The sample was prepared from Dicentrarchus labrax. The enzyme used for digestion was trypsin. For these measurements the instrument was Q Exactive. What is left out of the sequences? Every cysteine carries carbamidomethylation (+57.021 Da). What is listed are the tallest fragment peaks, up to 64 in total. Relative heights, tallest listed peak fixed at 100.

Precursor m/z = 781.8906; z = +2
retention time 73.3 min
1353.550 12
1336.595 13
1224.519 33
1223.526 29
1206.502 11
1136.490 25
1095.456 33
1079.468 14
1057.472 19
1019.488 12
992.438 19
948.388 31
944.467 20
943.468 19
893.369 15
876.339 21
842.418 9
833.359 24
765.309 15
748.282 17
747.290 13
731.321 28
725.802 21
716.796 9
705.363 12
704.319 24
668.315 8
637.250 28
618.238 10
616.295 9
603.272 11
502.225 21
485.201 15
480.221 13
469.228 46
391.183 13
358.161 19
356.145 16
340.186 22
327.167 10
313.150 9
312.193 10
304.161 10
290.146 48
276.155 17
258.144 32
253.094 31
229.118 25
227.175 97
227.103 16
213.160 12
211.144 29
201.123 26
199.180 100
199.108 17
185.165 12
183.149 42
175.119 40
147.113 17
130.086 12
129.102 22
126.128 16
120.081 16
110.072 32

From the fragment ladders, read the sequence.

In neutral form, the 2+ precursor at m/z 781.8906 has a mass of 1561.767 Da.

y ions, from the C-terminus, starting at water plus a proton (19.018):
y1 147.113: +128.095 = K
y2 276.155: +129.042 = E
y3 391.183: +115.028 = D
y5 637.250: +246.067 = a gap that fits D + M (order open)
y6 765.309: +128.059 = Q
y7 893.369: +128.060 = Q
y8 992.438: +99.069 = V
y9 1079.468: +87.030 = S
y10 1136.490: +57.022 = G
y11 1223.526: +87.036 = S
y12 1336.595: +113.069 = L/I
End of the y ladder to MH+: 226.18 = a mass that would fit L/I + L/I

Partial sequence: <gap 226.18>LSGSVQQ<gap 246.067>DEK. Mass does not tell L from I, so L stands for either.

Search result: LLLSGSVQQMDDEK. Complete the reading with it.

LL accounts for the 226.18 gap (calc. 226.168).
MD accounts for the 246.067 gap (calc. 246.067).
The peptide's calculated mass is 1561.766 Da.

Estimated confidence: 99%
Assignments: [(129.10, "y1-18"), (130.09, "y1-17"), (147.11, "y1"), (199.18, "a2"), (227.18, "b2"), (258.14, "y2-18"), (276.16, "y2"), (391.18, "y3"), (637.25, "y5"), (748.28, "y6-17"), (765.31, "y6"), (876.34, "y7-17"), (893.37, "y7"), (992.44, "y8"), (1079.47, "y9"), (1136.49, "y10"), (1206.50, "y11-17"), (1223.53, "y11"), (1224.52, "y11 M+1"), (1336.60, "y12")]